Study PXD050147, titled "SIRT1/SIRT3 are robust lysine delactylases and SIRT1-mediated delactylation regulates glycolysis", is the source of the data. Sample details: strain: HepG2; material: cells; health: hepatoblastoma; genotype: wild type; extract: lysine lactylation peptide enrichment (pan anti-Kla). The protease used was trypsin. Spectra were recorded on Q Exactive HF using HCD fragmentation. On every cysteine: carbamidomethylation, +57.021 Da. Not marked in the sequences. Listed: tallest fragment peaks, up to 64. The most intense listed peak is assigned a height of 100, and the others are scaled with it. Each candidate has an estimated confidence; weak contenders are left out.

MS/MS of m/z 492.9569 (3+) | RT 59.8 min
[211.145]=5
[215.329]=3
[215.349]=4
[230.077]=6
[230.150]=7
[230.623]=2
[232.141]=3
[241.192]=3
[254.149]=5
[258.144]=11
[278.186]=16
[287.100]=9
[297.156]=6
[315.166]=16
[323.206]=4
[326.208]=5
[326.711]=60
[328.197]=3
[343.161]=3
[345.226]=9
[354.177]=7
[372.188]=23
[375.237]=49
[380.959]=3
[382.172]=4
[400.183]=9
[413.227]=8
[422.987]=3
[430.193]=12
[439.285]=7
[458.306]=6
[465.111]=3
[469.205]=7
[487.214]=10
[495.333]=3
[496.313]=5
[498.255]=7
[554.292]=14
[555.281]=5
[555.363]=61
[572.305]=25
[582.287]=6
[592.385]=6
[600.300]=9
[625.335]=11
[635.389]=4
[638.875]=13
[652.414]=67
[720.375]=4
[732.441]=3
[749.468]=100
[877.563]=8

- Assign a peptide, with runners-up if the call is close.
  K[Lactyl]GGDGIKPPPIIGR
ID confidence: 0.90

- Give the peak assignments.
  y2 at 232.141, y3 at 345.226, y4 at 458.306, y5 at 555.363, y5²⁺ at 278.186, y6 at 652.414, y6²⁺ at 326.711, y7 at 749.468, y7²⁺ at 375.237, y8 at 877.563, y8²⁺ at 439.285, y13²⁺ at 638.875, b2 at 258.144, b3 at 315.166, b4 at 430.193, b5 at 487.214, b6 at 600.300, b8²⁺ at 413.227, y3-NH3 at 328.197, y6-NH3 at 635.389, y7-NH3 at 732.441, b3-H2O at 297.156, b5-H2O at 469.205, b6-H2O at 582.287, a2 at 230.150, a6 at 572.305, internal-PI at 211.145, internal-GGD at 230.077, internal-GGDG at 287.100, internal-KPP at 323.206, internal-GDGI at 343.161

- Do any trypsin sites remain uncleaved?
  Zero.

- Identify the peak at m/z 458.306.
  The ion at m/z 458.306 is y4, corresponding to the last 4 residues (IIGR), charge 1+.